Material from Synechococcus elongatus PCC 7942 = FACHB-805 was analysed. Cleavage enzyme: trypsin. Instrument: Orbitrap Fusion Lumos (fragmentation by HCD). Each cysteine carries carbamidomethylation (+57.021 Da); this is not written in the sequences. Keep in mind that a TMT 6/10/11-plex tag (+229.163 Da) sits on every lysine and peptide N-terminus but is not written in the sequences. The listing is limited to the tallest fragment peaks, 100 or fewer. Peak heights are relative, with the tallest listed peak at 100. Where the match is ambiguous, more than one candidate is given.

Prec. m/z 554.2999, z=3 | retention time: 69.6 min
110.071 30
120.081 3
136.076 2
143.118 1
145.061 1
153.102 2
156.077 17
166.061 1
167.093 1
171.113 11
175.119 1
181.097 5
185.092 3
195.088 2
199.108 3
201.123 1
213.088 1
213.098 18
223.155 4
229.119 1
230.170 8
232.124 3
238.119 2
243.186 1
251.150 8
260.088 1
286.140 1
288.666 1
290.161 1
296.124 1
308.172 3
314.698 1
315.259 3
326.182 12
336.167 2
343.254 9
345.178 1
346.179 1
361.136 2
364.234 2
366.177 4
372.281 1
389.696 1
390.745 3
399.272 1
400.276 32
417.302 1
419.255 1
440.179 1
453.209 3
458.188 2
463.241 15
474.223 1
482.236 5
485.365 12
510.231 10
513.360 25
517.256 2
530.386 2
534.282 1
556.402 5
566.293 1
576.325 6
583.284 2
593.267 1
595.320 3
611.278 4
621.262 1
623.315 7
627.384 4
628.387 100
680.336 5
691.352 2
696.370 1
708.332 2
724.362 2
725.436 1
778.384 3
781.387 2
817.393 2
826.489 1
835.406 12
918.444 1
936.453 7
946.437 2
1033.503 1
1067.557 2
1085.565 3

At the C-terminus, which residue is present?
Histidine [H].

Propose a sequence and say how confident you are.
LGIDPTGSDIHLGH, secure

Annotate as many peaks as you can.
mz,ion
156.077,y1
213.098,y2
326.182,y3
463.241,y4
232.124,y4²⁺
576.325,y5
288.666,y5²⁺
691.352,y6
346.179,y6²⁺
778.384,y7
389.696,y7²⁺
835.406,y8
936.453,y9
1033.503,y10
517.256,y10²⁺
343.254,b1
400.276,b2
513.360,b3
628.387,b4
725.436,b5
826.489,b6
1085.565,b9
195.088,y2-H2O
308.172,y3-H2O
817.393,y8-H2O
918.444,y9-H2O
1067.557,b9-H2O
315.259,a1
372.281,a2
485.365,a3
143.118,internal-GI-CO
145.061,internal-GS
171.113,internal-GI
181.097,internal-PT-H2O
185.092,internal-DP-CO
199.108,internal-PT
201.123,internal-ID-CO
213.088,internal-DP
223.155,internal-IH-CO
229.119,internal-ID
251.150,internal-IH
260.088,internal-GSD
286.140,internal-GID
361.136,internal-TGSD
364.234,internal-IHL
366.177,internal-DIH
453.209,internal-SDIH
458.188,internal-PTGSD
110.071,imm(H)
230.170,cleaved tag

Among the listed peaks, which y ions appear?
y1, y2, y3, y4, y5, y6, y7, y8, y9 and y10.

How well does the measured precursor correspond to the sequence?
Theory gives m/z 554.3001; the error is then -0.3 ppm.